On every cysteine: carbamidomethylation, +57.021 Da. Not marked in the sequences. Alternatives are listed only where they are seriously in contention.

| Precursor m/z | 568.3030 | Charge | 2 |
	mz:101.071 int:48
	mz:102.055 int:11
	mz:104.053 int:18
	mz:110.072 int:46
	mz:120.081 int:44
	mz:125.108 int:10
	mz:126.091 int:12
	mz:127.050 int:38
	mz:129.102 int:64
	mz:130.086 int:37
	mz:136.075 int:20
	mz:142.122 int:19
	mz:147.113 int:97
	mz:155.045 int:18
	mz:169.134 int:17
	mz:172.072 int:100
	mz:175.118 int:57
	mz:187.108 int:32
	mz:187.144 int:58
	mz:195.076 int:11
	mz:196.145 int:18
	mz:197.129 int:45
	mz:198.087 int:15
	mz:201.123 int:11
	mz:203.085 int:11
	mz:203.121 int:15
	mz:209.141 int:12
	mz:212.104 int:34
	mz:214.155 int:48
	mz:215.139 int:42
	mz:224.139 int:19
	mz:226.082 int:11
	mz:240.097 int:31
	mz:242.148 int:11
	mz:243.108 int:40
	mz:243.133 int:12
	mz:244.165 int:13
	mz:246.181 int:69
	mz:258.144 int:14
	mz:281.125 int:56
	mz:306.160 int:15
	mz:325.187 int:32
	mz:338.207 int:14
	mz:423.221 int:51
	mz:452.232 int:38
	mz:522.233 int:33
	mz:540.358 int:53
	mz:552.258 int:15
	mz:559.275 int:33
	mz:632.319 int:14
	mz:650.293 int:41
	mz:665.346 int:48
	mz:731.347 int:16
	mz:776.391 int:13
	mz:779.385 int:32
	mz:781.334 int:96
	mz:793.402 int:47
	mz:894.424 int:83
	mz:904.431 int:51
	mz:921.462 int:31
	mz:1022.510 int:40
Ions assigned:
147.113: y1
129.102: y1-H2O
187.144: a2
423.221: y3
904.431: y7-NH3
665.346: y5
101.071: Imm-Q
793.402: y6
197.129: b2-H2O
120.081: Imm-F
215.139: b2
1022.510: y8
452.232: y7-H2O^2+
130.086: y1-NH3
325.187: b3-H2O
921.462: y7
552.258: y4
258.144: y2-H2O
102.055: Imm-E
Top hit: LTQQLEFEK, almost certain
Chemical formula: C51H82N12O17
Explained intensity: 39%
Cleavages seen: 7 of 8
Source protein: CTTNBP2 N-terminal-like protein (CTTNBP2NL, Q9P2B4)
Residues: 143-151

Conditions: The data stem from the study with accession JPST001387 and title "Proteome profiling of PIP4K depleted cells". The sample is from Homo sapiens. Experimental condition: strain: U2OS; material: cells. Enzymatic digestion was performed using trypsin. The instrument was Q Exactive.